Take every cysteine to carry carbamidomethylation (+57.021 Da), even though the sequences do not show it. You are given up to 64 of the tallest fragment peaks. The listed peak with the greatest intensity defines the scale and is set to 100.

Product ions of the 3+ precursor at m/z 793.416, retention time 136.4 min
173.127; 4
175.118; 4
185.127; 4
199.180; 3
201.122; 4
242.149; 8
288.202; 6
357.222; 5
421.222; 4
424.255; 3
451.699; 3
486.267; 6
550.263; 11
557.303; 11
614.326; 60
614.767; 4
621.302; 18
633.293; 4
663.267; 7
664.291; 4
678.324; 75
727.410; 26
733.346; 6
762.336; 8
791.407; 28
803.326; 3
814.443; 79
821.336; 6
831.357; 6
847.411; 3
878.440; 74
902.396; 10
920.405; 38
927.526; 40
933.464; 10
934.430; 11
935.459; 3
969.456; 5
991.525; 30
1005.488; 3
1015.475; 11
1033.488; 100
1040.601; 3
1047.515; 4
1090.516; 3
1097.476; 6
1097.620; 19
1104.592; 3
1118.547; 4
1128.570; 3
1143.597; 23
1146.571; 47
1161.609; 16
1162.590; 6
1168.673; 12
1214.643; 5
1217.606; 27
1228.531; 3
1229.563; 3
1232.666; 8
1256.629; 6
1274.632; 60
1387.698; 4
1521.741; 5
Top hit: VSGEM(ox)LESALIAGLISIGAEVM(ox)R 0.99
Explained intensity: 83%
Cleavages seen: 15 of 22
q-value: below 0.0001
Source protein: Phosphoglucosamine mutase (glmM, P65704)
Organism: Staphylococcus aureus
Observed mass: 2377.226 Da
Stretches of unproven order: V1-L6, S8-A9, V21-M22
Fragment ions:
173.127; 4 <int IS-CO>
175.118; 4 <y1>
185.127; 4 <int AL>
199.180; 3 <unknown>
201.122; 4 <int IS>
242.149; 8 <int IAG>
288.202; 6 <unknown>
357.222; 5 <y3-CH4SO>
421.222; 4 <y3>
424.255; 3 <unknown>
451.699; 3 <unknown>
486.267; 6 <y4-CH4SO>
550.263; 11 <y4>
557.303; 11 <y5-CH4SO>
614.326; 60 <y6-CH4SO>
614.767; 4 <unknown>
621.302; 18 <y5>
633.293; 4 <b6>
663.267; 7 <unknown>
664.291; 4 <unknown>
678.324; 75 <y6>
727.410; 26 <y7-CH4SO>
733.346; 6 <unknown>
762.336; 8 <b7>
791.407; 28 <y7>
803.326; 3 <unknown>
814.443; 79 <y8-CH4SO>
821.336; 6 <unknown>
831.357; 6 <b8-H2O>
847.411; 3 <unknown>
878.440; 74 <y8>
902.396; 10 <b9-H2O>
920.405; 38 <b9>
927.526; 40 <y9-CH4SO>
933.464; 10 <unknown>
934.430; 11 <unknown>
935.459; 3 <unknown>
969.456; 5 <unknown>
991.525; 30 <y9>
1005.488; 3 <a10>
1015.475; 11 <b10-H2O>
1033.488; 100 <b10>
1040.601; 3 <unknown>
1047.515; 4 <unknown>
1090.516; 3 <unknown>
1097.476; 6 <unknown>
1097.620; 19 <unknown>
1104.592; 3 <unknown>
1118.547; 4 <unknown>
1128.570; 3 <b11-H2O>
1143.597; 23 <unknown>
1146.571; 47 <b11>
1161.609; 16 <unknown>
1162.590; 6 <unknown>
1168.673; 12 <y12-CH4SO>
1214.643; 5 <y12-H2O>
1217.606; 27 <b12>
1228.531; 3 <unknown>
1229.563; 3 <unknown>
1232.666; 8 <y12>
1256.629; 6 <b13-H2O>
1274.632; 60 <b13>
1387.698; 4 <b14>
1521.741; 5 <unknown>

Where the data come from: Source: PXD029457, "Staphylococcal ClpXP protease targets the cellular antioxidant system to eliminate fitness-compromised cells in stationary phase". Species of origin: Staphylococcus aureus. Digestion was done with trypsin. The mass spectrometer used for acquisition was Orbitrap Fusion Lumos.